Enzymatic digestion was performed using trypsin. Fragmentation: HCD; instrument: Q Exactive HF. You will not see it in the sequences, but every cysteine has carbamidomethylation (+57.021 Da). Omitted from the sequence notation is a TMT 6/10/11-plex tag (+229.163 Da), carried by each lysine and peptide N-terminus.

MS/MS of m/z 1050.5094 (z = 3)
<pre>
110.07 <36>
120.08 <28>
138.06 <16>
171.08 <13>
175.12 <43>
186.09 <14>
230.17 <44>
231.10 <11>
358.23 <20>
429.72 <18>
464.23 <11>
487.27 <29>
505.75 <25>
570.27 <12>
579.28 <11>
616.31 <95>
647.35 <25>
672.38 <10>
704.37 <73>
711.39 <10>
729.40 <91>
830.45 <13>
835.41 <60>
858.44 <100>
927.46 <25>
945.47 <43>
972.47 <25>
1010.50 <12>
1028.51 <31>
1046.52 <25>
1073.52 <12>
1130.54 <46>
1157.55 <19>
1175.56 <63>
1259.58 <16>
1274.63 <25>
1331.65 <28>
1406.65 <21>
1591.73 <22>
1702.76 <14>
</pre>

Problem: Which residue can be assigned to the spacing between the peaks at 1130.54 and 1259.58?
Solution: Observed difference: 129.04. Matching residue: glutamate (E). Residue mass: 129.04.

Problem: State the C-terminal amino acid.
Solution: The residue is arginine (R).

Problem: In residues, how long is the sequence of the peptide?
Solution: It contains 27 residues.

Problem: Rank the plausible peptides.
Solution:
- QEELESTEVGVQGGAFEGTHMGPFVER 99%

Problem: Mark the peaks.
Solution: immonium H (110.07), immonium F (120.08), y1 (175.12), int. QG (186.09), tag ion (230.17), int. TE (231.10), b1 (358.23), b2 (487.27), b3 (616.31), y5 (647.35), y6 (704.37), b4-18 (711.39), b4 (729.40), a5 (830.45), y7 (835.41), b5 (858.44), b6-18 (927.46), b6 (945.47), y8 (972.47), b7-18 (1028.51), b7 (1046.52), y9 (1073.52), y10 (1130.54), b8-18 (1157.55), b8 (1175.56), y11 (1259.58), b9 (1274.63), b10 (1331.65), y12 (1406.65), y15 (1591.73), y16-17 (1702.76)

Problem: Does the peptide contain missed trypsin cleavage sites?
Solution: No site was missed.